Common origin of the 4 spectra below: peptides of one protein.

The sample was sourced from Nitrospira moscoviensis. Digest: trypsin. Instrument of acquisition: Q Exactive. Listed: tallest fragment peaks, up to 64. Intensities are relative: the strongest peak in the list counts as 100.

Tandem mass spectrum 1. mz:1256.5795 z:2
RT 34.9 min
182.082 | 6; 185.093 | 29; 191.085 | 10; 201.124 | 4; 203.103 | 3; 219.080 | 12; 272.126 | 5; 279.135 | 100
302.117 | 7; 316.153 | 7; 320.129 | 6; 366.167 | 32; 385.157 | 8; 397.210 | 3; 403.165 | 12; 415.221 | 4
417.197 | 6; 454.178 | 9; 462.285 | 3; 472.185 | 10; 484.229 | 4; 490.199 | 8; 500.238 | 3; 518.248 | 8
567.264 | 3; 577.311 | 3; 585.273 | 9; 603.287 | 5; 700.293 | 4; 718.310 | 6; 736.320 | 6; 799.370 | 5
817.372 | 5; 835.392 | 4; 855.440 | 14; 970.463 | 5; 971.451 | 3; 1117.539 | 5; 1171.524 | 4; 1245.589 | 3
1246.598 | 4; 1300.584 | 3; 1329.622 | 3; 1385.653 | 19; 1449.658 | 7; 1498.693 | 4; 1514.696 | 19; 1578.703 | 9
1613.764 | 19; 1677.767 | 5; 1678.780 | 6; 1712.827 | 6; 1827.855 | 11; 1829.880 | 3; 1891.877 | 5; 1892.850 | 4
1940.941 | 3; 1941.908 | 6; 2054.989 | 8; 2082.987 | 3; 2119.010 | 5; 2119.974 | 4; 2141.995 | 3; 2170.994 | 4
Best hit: SMTTSLDVVEGM[+15.9949]QFDRGYISPY
Match probability: 0.99
Fragment assignments:
  182.082 y1
  185.093 int SP
  191.085 a2
  201.124 int SL
  203.103 int TT
  219.080 b2
  279.135 y2
  302.117 b3-H2O
  316.153 int SLD
  320.129 b3
  366.167 y3
  403.165 b4-H2O
  415.221 int SLDV
  417.197 int TSLD
  490.199 b5-H2O
  603.287 b6-H2O
  718.310 b7-H2O
  736.320 b7
  817.372 b8-H2O
  835.392 b8
  855.440 y7
  970.463 y8
  1117.539 y9
  1245.589 y10
  1246.598 y10 iso1
  1385.653 y12-CH4SO
  1449.658 y12
  1514.696 y13-CH4SO
  1578.703 y13
  1613.764 y14-CH4SO
  1677.767 y14
  1678.780 y14 iso1
  1712.827 y15-CH4SO
  1827.855 y16-CH4SO
  1891.877 y16
  1940.941 y17-CH4SO
  2082.987 b19-CH4SO

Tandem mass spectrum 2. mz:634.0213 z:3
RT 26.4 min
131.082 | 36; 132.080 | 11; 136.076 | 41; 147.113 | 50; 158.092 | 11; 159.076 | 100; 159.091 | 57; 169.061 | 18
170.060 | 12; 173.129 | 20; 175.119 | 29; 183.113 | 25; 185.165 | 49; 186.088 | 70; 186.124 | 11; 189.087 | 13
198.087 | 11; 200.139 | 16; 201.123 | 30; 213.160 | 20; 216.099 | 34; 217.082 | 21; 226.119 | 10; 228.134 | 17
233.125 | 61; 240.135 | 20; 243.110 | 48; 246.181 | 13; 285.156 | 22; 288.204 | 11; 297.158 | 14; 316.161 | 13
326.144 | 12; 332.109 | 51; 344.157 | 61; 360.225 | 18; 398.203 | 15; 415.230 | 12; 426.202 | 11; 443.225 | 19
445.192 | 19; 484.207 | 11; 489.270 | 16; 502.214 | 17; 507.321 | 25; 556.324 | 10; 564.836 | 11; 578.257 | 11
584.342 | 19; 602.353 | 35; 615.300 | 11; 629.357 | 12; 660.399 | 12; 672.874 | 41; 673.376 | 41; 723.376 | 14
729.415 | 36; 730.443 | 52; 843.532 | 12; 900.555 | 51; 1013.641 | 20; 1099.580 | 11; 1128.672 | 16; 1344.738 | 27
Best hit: TGGQVISEDLGIKLENVK
Match probability: 0.99
Fragment assignments:
  131.082 a2
  147.113 y1
  158.092 int GQ-CO
  159.076 b2
  173.129 int IS-CO
  183.113 int IS-H2O
  185.165 int VI-CO
  186.088 int GQ
  189.087 int SE-CO
  198.087 b3-H2O
  200.139 int QV-CO
  201.123 int IS
  213.160 int VI
  216.099 b3
  217.082 int SE
  228.134 int QV
  243.110 int GGQ
  246.181 y2
  285.156 int GQV
  316.161 a4
  326.144 b4-H2O
  332.109 int SED
  344.157 b4
  360.225 y3
  415.230 a5
  426.202 b5-NH3
  443.225 b5
  445.192 int ISED
  489.270 y4
  507.321 y9^2
  556.324 y10-NH3^2
  564.836 y10^2
  584.342 y5-H2O
  602.353 y5
  629.357 y11^2
  672.874 y12^2
  673.376 y12^2 iso1
  729.415 y13^2
  730.443 y6
  843.532 y7
  900.555 y8
  1013.641 y9
  1128.672 y10
  1344.738 y12

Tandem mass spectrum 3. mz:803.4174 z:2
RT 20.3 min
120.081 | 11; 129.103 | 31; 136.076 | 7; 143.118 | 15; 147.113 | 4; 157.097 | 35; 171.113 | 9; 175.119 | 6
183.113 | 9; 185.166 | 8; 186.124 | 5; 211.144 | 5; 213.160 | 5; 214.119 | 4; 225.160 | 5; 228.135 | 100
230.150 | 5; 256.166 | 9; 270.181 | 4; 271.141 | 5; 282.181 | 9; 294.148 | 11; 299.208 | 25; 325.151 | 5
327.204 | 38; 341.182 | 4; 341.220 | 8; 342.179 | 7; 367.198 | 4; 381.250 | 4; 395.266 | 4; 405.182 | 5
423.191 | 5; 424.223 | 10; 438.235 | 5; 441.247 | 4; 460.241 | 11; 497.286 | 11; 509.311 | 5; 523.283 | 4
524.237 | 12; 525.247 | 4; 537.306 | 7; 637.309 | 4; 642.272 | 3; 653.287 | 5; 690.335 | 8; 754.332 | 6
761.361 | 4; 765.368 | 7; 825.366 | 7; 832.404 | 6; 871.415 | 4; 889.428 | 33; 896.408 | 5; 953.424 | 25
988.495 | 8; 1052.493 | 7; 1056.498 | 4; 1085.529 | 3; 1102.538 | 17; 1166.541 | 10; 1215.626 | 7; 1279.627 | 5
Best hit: GVAVINVGAATETEM[+15.9949]K
Match probability: 0.99
Fragment assignments:
  129.103 a2
  143.118 int VA-CO
  147.113 y1
  157.097 b2
  171.113 int VA
  185.166 int VI-CO
  186.124 int NV-CO
  213.160 int VI
  214.119 int NV
  228.135 b3
  230.150 y2-CH4SO
  270.181 int VAV
  271.141 int NVG
  294.148 y2
  299.208 a4
  327.204 b4
  342.179 int NVGA
  405.182 y3-H2O
  423.191 y3
  460.241 y4-CH4SO
  524.237 y4
  537.306 b6-NH3
  653.287 y5
  690.335 y6-CH4SO
  754.332 y6
  825.366 y7
  832.404 y8-CH4SO
  889.428 y9-CH4SO
  896.408 y8
  953.424 y9
  988.495 y10-CH4SO
  1052.493 y10
  1102.538 y11-CH4SO
  1166.541 y11
  1215.626 y12-CH4SO
  1279.627 y12

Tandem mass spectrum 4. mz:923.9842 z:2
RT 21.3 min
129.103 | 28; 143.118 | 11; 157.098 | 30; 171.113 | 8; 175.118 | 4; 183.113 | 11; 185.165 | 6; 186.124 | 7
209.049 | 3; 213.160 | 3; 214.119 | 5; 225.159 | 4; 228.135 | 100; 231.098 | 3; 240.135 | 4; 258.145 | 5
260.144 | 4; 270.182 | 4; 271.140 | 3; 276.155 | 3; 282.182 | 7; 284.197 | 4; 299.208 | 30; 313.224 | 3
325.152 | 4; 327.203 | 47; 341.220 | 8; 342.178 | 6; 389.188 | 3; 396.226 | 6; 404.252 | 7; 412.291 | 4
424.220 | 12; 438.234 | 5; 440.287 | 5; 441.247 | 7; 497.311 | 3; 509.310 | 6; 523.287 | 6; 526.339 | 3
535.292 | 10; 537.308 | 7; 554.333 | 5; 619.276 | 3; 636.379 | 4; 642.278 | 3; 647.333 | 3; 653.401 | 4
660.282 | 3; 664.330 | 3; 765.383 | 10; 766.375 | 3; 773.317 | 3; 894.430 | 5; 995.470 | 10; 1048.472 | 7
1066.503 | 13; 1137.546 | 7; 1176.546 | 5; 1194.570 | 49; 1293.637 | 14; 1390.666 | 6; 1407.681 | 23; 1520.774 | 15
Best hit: GVAVINVGAATETEMKEK
Match probability: 0.99
Fragment assignments:
  129.103 a2
  143.118 int VA-CO
  157.098 b2
  171.113 int VA
  185.165 int VI-CO
  186.124 int NV-CO
  213.160 int VI
  214.119 int NV
  228.135 b3
  231.098 int TE
  258.145 y2-H2O
  260.144 int MK
  270.182 int VAV
  271.140 int NVG
  276.155 y2
  284.197 int AVI
  299.208 a4
  327.203 b4
  342.178 int NVGA
  389.188 int EMK
  404.252 y3
  412.291 a5
  440.287 b5
  526.339 a6
  535.292 y4
  537.308 b6-NH3
  554.333 b6
  636.379 b7-NH3
  653.401 b7
  664.330 y5
  765.383 y6
  894.430 y7
  995.470 y8
  1066.503 y9
  1137.546 y10
  1176.546 y11-H2O
  1194.570 y11
  1293.637 y12
  1390.666 y13-NH3
  1407.681 y13
  1520.774 y14

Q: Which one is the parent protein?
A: Chaperonin GroEL (groEL, A0A0K2G9S5).

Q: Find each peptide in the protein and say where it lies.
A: SMTTSLDVVEGMQFDRGYISPY (181-202), TGGQVISEDLGIKLENVK (295-312), GVAVINVGAATETEMK (374-389), GVAVINVGAATETEMKEK (374-391).

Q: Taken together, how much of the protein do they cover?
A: Coverage: 58 of 545 residues, 11%.